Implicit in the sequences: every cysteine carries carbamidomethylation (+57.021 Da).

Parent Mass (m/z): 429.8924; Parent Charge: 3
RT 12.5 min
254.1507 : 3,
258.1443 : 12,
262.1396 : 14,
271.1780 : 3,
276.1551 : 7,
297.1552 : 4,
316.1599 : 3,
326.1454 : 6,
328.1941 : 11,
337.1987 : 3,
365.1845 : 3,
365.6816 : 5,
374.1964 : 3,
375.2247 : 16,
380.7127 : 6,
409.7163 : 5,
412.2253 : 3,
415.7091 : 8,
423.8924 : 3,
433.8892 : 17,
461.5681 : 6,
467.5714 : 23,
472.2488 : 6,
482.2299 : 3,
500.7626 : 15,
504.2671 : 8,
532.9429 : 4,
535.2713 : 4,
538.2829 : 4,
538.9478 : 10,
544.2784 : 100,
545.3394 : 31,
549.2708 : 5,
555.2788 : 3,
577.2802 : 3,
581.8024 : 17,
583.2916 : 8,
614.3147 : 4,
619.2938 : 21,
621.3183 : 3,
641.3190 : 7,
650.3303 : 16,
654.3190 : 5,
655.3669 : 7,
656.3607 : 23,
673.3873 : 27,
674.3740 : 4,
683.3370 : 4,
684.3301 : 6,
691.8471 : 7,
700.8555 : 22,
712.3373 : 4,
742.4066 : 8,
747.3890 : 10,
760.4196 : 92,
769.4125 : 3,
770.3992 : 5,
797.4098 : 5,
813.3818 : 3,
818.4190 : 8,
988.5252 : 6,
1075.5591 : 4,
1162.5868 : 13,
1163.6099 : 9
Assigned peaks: 258.1443 -> int LSG, 365.1845 -> y6^2, 415.7091 -> y7^2, 423.8924 -> p-H2O^3, 472.2488 -> y8^2, 500.7626 -> y9^2, 535.2713 -> y10-H2O^2, 544.2784 -> y10^2, 712.3373 -> y6-NH3, 813.3818 -> y7-NH3
Sequence: SLSGLTGPDRER 0.90
Modifications: none | Formula: C52H90N18O20 | Error: -1.9 ppm | Matched intensity: 22% | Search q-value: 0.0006 | Protein: Uncharacterized protein (BHS09_11790, A0A4Y6BMN2) | Precursor neutral mass: 1286.655 Da
Probably mixed in: VTITHSSGLAKDEVEK, 4+, precursor 429.23. Ions: 276.1551 -> y2, 375.2247 -> y3, 504.2671 -> y4, 619.2938 -> y5, 747.3890 -> y6, 818.4190 -> y7, 988.5252 -> y9, 1075.5591 -> y10, 1162.5868 -> y11

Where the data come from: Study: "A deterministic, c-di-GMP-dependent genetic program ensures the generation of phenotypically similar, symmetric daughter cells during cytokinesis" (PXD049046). Sample source (organism): Myxococcus xanthus. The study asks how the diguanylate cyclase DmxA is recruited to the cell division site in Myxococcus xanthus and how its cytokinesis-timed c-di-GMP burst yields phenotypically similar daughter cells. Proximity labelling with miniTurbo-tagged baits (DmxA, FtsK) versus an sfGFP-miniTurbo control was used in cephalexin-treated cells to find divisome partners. Experimental condition: material: cells; treatment: biotin 100 µM and cephalexin 35 µg/ml; time: 4 h; medium: 1% CTT liquid medium; extract: streptavidin enrichment of biotinylated proteins, on-bead tryptic digest. Enzymatic digestion was performed using trypsin. Spectra were recorded on Orbitrap Exploris 480 using HCD fragmentation.